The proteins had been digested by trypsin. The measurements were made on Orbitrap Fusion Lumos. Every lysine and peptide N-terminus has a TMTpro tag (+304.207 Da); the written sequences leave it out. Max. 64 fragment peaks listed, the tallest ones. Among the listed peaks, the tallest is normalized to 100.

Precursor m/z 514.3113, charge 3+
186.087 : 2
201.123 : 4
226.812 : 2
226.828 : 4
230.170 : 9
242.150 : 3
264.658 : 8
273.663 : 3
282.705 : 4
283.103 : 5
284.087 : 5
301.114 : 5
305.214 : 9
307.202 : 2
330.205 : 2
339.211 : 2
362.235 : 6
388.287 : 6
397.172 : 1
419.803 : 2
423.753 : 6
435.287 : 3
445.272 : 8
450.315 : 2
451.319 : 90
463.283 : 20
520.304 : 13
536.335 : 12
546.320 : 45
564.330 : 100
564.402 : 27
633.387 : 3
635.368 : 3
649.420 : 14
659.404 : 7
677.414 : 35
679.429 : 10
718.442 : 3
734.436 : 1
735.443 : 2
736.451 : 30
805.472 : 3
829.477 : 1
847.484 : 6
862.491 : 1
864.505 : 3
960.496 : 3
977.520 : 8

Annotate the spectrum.
y1	451.319
y2	564.402
y2^2	282.705
y3	679.429
y4	736.451
y5	864.505
b1	362.235
b2	463.283
b3	564.330
b4	677.414
b5	805.472
b6	862.491
b7	977.520
y4-H2O	718.442
y5-NH3	847.484
y5-H2O^2	423.753
b2-H2O	445.272
b3-H2O	546.320
b4-H2O	659.404
b7-NH3	960.496
a2	435.287
a3	536.335
a4	649.420
int(QG)	186.087
int(LQ)	242.150
int(QGD)	301.114
intact tag	305.214

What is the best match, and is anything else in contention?
  GTTLQGDLK	99%

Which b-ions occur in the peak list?
b1, b2, b3, b4, b5, b6 and b7.

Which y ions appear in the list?
y1, y2, y3, y4 and y5.

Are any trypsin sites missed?
There are none.